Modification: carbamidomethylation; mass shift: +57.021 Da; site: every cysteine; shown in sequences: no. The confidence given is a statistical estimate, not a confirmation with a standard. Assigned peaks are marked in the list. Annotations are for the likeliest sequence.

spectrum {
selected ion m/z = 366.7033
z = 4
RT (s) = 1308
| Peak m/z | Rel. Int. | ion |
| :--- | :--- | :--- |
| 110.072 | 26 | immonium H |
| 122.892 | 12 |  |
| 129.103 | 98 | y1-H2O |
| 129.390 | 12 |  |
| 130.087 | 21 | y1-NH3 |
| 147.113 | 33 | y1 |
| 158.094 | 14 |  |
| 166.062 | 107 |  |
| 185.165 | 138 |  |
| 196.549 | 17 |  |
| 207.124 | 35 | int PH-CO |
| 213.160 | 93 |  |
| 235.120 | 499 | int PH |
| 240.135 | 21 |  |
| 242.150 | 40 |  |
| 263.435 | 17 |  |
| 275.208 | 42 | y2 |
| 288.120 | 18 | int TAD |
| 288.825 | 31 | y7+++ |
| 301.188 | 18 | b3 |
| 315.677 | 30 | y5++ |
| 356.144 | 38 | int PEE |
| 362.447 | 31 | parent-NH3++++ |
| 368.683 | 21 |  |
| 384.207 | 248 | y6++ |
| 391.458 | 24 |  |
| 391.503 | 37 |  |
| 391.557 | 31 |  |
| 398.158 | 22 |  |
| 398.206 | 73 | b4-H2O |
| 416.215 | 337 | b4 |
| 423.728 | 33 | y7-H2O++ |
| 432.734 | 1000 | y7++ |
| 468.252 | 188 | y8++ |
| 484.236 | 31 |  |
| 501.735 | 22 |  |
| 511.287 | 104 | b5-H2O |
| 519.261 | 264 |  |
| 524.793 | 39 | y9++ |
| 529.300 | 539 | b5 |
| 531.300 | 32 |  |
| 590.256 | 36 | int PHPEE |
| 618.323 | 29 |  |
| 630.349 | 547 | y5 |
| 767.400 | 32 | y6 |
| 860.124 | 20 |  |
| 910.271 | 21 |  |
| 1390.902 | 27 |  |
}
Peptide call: KTADLAPHPEEKK (firm)
PTMs: none; Calculated mass: 1462.7780 Da; Share of listed intensity explained: 80%; Bonds covered: 8 of 12; Species: Homo sapiens; Measured neutral mass: 1462.784 Da; Order not fixed by the main ion series: K1-A3, P9-E11

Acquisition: The sample was prepared from Homo sapiens. The proteins were cleaved with trypsin. Fragmentation used: HCD.